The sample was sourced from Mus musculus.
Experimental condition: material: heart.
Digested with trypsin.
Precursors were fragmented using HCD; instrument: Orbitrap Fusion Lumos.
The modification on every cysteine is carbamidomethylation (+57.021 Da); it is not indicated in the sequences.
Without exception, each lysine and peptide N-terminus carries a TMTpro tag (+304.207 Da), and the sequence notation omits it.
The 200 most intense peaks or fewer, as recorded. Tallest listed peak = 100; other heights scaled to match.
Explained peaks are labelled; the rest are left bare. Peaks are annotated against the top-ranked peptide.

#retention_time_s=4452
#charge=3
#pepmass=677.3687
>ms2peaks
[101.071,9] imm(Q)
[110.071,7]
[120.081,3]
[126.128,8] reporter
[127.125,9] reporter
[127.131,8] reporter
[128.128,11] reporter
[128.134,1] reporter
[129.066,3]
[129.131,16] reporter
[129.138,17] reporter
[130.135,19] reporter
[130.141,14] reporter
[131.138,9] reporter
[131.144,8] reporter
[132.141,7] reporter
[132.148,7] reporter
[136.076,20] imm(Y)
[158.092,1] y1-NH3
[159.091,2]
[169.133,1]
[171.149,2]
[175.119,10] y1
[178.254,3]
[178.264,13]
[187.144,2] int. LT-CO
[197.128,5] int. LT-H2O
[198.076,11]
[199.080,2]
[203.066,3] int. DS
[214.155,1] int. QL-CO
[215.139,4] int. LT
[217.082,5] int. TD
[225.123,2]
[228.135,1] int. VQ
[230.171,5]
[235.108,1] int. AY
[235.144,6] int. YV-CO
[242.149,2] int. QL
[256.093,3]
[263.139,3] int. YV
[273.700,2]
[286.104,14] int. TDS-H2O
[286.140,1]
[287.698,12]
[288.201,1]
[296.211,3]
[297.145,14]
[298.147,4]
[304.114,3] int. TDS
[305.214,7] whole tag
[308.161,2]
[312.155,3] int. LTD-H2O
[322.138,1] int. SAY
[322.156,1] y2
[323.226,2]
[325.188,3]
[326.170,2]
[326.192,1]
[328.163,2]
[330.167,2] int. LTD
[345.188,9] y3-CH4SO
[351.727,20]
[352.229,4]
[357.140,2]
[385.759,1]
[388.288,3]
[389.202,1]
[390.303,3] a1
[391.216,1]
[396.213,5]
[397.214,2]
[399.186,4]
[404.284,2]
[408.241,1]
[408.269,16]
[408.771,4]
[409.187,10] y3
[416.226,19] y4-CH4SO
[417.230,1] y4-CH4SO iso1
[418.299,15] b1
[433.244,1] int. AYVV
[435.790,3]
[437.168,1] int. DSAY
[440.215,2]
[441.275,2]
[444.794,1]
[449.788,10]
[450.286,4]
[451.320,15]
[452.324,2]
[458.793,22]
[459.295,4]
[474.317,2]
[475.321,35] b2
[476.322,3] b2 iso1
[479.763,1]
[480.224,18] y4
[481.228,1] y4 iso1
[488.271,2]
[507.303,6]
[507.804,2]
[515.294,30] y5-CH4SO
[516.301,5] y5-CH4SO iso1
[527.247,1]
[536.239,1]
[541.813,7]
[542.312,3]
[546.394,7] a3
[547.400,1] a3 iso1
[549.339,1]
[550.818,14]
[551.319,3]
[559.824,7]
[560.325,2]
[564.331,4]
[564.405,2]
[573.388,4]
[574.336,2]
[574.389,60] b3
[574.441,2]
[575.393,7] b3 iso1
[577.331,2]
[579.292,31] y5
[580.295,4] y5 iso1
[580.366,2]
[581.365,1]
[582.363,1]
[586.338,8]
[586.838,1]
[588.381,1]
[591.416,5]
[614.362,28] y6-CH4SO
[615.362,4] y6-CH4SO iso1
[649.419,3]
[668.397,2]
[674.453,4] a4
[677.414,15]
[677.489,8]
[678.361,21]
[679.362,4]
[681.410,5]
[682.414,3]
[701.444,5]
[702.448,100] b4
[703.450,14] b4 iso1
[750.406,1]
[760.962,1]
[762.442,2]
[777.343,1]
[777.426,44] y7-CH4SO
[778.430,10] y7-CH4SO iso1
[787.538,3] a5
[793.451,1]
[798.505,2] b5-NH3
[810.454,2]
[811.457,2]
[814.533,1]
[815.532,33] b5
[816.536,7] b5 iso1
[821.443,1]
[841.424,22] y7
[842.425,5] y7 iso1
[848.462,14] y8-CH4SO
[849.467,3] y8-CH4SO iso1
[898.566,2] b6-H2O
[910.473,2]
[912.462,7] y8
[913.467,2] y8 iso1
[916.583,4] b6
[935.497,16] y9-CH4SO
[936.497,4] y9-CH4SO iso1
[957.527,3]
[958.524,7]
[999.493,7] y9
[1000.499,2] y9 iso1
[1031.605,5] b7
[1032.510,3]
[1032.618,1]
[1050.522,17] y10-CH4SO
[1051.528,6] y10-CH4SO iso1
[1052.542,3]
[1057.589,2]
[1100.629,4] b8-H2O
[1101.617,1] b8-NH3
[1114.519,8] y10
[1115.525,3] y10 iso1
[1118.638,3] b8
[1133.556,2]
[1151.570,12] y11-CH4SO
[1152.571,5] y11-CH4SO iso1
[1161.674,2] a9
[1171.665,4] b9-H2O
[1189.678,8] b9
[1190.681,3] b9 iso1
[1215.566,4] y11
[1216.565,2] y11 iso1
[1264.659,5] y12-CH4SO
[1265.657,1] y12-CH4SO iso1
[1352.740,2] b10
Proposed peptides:
1. IGVQLTDSAYVVASM[Oxidation]R, 0.99
Mods: oxidation on M15; Molecular formula: C82[13C]7H149N21[15N]2O28S; Calculated mass: 2029.0839 Da; Mass error: +0.2 ppm; Bonds covered: 15 of 15; Species: Mus musculus; Residues whose order the peaks leave open: none